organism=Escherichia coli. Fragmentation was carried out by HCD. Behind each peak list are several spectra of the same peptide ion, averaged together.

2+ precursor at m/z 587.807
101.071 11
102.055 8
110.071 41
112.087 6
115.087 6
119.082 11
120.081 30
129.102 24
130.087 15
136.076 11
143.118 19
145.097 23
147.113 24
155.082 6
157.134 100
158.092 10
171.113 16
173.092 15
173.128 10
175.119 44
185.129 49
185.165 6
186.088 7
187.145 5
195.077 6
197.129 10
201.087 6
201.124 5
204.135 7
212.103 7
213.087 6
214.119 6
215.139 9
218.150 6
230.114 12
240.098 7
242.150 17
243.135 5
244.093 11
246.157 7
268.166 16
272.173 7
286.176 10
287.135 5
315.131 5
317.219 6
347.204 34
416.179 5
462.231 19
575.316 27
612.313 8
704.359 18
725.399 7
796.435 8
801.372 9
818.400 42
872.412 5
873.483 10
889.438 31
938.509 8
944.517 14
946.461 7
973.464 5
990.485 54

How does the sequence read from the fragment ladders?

A neutral mass of 1173.599 Da follows from the precursor at m/z 587.807 with charge 2+.

y series, C-terminal end first, starting from the mass of water plus a proton (19.018):
y1 175.119: +156.101 = R
y2 246.157: +71.038 = A
y3 347.204: +101.047 = T
y4 462.231: +115.027 = D
y5 575.316: +113.085 = L/I
y6 704.359: +129.043 = E
y7 818.400: +114.041 = N
y8 889.438: +71.038 = A
y9 990.485: +101.047 = T
Difference between MH+ and the last y ion: 184.12 = perhaps A + L/I (order unknown)

Here is the b series, read from the N-terminus and starting from a proton (1.007):
b2 185.129: +184.122 = perhaps A + L/I (order unknown)
b3 286.176: +101.047 = T

Sequence with mass gaps: [184.122]TANELDTAR. Mass does not tell L from I, so L stands for either.

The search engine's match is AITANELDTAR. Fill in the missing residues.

AI weighs 184.121, for the gap of 184.122.
The peptide's calculated mass is 1173.599 Da.

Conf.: 0.99
Fragment ions: a2 157.134, y9 990.485, b2 185.129, y1 175.119, y7 818.400, y3 347.204, y8 889.438, y5 575.316, internal-TA-CO 145.097, y4 462.231, y6 704.359, b3-H2O 268.166, internal-TA 173.092, internal-NE 244.093, b3 286.176, internal-IT-H2O 197.129, y1-NH3 158.092, internal-IT 215.139, y7-NH3 801.372, imm(E) 102.055, internal-AN 186.088, y2 246.157, internal-TA-H2O 155.082, imm(R-NH3) 112.087, internal-EL 243.135, internal-TANE 416.179, y8-NH3 872.412, internal-ANE 315.131, internal-TAN 287.135, y9-NH3 973.464, internal-IT-CO 187.145